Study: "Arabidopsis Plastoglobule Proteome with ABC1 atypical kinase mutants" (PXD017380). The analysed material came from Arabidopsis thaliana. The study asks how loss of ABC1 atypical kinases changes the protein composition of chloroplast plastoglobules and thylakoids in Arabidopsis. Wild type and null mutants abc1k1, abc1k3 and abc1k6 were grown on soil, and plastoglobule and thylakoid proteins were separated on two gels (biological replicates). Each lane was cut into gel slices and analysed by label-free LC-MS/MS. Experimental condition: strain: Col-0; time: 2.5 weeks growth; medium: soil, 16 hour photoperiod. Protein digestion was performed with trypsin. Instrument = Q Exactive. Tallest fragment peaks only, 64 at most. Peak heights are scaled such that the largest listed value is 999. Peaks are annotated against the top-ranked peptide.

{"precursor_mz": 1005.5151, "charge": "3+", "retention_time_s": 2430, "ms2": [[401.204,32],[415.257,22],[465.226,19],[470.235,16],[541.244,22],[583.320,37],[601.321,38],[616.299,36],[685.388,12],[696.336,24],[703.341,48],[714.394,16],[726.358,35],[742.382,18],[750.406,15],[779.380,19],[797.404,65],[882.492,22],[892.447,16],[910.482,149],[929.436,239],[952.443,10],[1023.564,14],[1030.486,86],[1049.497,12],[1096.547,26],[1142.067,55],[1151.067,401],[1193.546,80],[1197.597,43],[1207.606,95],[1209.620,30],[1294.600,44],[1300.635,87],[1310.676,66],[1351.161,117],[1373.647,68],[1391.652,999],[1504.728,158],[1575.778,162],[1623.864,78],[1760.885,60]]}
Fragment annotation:
616.299 → y(6)
703.341 → y(7) +S
929.436 → y(9) +PE
465.226 → y(9)^2
1030.486 → y(10) +T
1193.546 → y(11) +Y
1294.600 → y(12) +T
1391.652 → y(13) +P
696.336 → y(13)^2
1504.728 → y(14) +L
1575.778 → y(15) +A
1760.885 → y(16) +K[Carbamidomethyl]
1151.067 → y(21)^2
1207.606 → y(22)^2 +L
1300.635 → y(24)^2 +GE
1351.161 → y(25)^2 +T
415.257 → b(4)
601.321 → b(6) +GE
714.394 → b(7) +L
882.492 → b(9) +PA
1623.864 → b(15)
1373.647 → y(13)-H2O
779.380 → y(15)-H2O^2
1142.067 → y(21)-H2O^2
401.204 → internal ITGE
541.244 → internal PAGWE
726.358 → internal PAGWEK[Carbamidomethyl]
Best match: SIITGELPAGWEK[Carbamidomethyl]ALPTYTPESPGDATR - 85%
Intensity explained: 85%
Cleavages seen: 15 of 27
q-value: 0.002